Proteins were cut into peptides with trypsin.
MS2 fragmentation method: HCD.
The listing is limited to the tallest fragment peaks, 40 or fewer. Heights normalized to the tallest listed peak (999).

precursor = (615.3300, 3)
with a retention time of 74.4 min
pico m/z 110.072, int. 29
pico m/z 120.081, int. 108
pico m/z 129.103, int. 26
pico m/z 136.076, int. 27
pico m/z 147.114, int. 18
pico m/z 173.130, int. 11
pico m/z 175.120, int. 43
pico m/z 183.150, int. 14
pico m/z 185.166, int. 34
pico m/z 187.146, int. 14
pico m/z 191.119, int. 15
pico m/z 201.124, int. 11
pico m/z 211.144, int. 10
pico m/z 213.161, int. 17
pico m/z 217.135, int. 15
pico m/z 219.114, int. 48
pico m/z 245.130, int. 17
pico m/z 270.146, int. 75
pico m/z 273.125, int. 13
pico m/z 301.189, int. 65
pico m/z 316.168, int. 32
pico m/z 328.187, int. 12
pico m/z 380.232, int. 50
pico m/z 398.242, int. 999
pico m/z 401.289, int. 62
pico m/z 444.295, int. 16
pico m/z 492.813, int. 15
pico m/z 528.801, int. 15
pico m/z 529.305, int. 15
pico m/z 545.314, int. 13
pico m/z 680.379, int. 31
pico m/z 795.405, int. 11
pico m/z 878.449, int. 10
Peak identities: 147.11 y1, 680.38 y6, 795.41 y7, 213.16 b2, 129.10 y1-H2O, 185.17 a2, 110.07 H immonium, 120.08 F immonium
Likeliest peptide: LVNPFFAFLDPEVAHK
Match confidence: 0.90
Mods: none | Molecular formula: C90H130N20O22 | Precursor error: +0.7 ppm | Explained intensity: 14% | Neutral mass: 1842.968 Da